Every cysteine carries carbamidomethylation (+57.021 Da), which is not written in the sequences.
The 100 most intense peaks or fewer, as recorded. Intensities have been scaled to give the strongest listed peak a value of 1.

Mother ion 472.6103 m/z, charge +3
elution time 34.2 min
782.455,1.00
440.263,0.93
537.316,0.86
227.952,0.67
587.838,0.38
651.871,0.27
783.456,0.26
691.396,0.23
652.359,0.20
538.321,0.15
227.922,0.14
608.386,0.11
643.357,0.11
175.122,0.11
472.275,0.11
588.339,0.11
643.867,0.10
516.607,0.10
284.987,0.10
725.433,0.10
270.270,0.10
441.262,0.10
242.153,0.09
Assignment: LQLRVDGPPPAPR, probability 99%
Molecular formula: C63H106N20O17
Precursor error: +3.2 ppm
Bond coverage: 7 of 12
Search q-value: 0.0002
Annotation: b7 (782.455), y4 (440.263), y5 (537.316), y11^2+ (587.838), y12^2+ (651.871), b7 13C (783.456), y7 (691.396), y5 13C (538.321), y12-NH3^2+ (643.357), y1 (175.122), y11^2+ 13C (588.339), b6 (725.433), y4 13C (441.262), b2 (242.153)

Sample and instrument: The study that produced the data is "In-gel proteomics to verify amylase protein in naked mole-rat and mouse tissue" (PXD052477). Organisms in this study: Mus musculus and Heterocephalus glaber. The sample: extract: in-gel tryptic digest. The enzyme used for digestion was trypsin. Mass spectrometer: Orbitrap Exploris 480. Fragmentation method: HCD.